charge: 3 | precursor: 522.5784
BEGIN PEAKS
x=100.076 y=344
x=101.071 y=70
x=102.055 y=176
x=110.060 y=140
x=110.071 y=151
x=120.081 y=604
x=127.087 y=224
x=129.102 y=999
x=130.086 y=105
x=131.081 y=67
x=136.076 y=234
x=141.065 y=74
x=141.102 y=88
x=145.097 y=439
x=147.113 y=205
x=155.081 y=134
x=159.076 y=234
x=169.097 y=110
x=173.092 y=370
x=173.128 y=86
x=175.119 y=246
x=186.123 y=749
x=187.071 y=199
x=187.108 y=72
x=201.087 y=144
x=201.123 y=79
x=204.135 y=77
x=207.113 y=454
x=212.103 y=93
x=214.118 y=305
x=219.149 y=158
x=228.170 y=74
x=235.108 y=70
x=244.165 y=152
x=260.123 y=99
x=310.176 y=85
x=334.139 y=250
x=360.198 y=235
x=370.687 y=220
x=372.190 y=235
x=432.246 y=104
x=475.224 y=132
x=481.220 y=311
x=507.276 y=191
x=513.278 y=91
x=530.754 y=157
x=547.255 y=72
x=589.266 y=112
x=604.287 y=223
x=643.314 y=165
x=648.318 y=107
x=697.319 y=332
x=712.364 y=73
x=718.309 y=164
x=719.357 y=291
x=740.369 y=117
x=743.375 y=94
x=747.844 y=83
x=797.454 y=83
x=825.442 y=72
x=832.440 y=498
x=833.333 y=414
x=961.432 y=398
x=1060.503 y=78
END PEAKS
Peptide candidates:
1) ATGEFVKDENDANR	99%
Modified residues: none; Error: +1.0 ppm; Matched intensity: 37%; Neutral mass: 1564.713 Da; Residues whose order the peaks leave open: G3-E4, A12-N13
Peak identities: 102.055 is imm E; 120.081 is imm F; 145.097 is a(2); 155.081 is b(2)-H2O; 173.092 is b(2); 175.119 is y(1); 212.103 is b(3)-H2O; 334.139 is int(GEF); 360.198 is y(3); 475.224 is y(4); 481.220 is y(8)(2+); 530.754 is y(9)(2+); 589.266 is y(5); 604.287 is y(10)(2+); 697.319 is y(12)(2+); 718.309 is y(6); 747.844 is y(13)(2+); 833.333 is y(7); 961.432 is y(8); 1060.503 is y(9)

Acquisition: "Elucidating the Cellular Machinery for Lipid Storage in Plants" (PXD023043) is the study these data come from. Species: Nicotiana benthamiana. Experimental condition: material: leaf GFP affinity capture eluate; extract: GFP-Trap pull-down, in-gel trypsin digest. Digestion enzyme: trypsin. The peptides were measured on Q Exactive.